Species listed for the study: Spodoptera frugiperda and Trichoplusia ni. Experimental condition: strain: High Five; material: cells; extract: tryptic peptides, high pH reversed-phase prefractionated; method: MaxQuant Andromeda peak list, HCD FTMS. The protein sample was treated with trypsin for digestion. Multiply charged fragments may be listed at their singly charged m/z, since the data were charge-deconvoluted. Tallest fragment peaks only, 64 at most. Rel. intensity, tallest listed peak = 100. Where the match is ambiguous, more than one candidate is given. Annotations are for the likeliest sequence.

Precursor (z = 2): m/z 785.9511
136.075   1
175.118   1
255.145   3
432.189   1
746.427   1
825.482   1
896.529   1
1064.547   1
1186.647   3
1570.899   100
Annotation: 1570.899 [precursor]; 1186.647 [b10]; 255.145 [y2-NH3]; 175.118 [y1]; 136.075 [imm(Y)]; 825.482 [y7]; 432.189 [b3-NH3]; 896.529 [y8]; 746.427 [b6]
Top candidate: YRELLAPLTELPR (confidence 0.90)
Molecular formula: C72H119N19O20 | Intensity explained: 99% | Cleavages seen: 4 of 12 | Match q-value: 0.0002 | Protein's organism: Trichoplusia ni